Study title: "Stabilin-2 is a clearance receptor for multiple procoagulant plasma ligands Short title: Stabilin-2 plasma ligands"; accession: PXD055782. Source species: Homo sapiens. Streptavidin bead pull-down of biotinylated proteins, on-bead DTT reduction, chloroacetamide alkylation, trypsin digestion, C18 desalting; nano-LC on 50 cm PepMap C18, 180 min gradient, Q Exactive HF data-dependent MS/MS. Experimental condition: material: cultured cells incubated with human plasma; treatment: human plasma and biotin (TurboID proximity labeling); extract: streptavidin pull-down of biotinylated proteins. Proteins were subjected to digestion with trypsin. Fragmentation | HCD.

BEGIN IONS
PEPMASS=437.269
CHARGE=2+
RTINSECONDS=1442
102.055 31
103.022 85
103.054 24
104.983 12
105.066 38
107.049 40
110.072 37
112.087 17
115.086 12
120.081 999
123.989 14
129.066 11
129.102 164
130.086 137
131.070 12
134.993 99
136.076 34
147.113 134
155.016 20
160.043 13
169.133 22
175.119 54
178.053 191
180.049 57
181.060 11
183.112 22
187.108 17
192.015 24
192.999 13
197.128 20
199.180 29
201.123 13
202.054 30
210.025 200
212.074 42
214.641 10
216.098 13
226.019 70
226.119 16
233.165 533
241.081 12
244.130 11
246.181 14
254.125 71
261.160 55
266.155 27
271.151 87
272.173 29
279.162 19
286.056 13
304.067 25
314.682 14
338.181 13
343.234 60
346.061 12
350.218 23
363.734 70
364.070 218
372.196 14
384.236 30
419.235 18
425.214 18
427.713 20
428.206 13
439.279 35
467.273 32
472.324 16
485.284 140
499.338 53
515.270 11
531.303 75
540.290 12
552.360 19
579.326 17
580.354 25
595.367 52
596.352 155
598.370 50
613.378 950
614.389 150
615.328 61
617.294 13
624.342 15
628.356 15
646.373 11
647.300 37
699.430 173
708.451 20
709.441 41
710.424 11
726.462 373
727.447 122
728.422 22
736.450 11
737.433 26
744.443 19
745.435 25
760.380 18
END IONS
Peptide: FINRPVK
Match probability: 99%
Mods: none; Formula: C41H68N12O9; Calculated monoisotopic mass: 872.5232 Da; Share of listed intensity explained: 58%; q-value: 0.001; Protein: Bifunctional ligase/repressor BirA (birA, P06709); Residues: 271-277; Precursor neutral mass: 872.523 Da; Termini: one end was not made by the enzyme; Order taken from the database: none
Peak identities: 120.081 (imm F); 613.378 (y5); 233.165 (a2); 726.462 (y6); 129.102 (y1-H2O); 596.352 (y5-NH3); 130.086 (y1-NH3); 147.113 (y1); 271.151 (internal NR); 531.303 (b4); 363.734 (y6^2+); 343.234 (y3); 261.160 (b2); 499.338 (y4); 709.441 (y6-NH3); 467.273 (internal NRPV); 384.236 (internal INR); 266.155 (b4^2+); 169.133 (internal PV-CO); 197.128 (internal PV); 112.087 (imm R-NH3); 628.356 (b5); 246.181 (y2); 314.682 (b5^2+)